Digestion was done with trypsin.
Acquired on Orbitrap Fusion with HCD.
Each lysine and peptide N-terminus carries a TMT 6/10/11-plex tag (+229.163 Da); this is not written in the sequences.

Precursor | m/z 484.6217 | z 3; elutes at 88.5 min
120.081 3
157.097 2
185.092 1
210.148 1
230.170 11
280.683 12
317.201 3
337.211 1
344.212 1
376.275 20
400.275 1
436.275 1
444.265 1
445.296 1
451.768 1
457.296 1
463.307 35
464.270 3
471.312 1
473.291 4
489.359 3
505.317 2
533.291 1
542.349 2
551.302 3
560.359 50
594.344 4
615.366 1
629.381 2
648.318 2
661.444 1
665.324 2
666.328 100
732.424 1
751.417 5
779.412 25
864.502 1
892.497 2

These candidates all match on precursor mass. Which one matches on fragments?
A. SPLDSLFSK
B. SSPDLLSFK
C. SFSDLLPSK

C fits best.

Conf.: almost certain, 99%
Interpreted peaks: immonium F at 120.081; int(PS-CO) at 157.097; int(PS) at 185.092; tag ion at 230.170; y3²⁺ at 280.683; b1 at 317.201; y1 at 376.275; a2 at 436.275; y2-H2O at 445.296; y2 at 463.307; b2 at 464.270; b3-H2O at 533.291; y3-H2O at 542.349; b3 at 551.302; y3 at 560.359; b4-H2O at 648.318; b4 at 666.328; a5 at 751.417; b5 at 779.412; a6 at 864.502; b6 at 892.497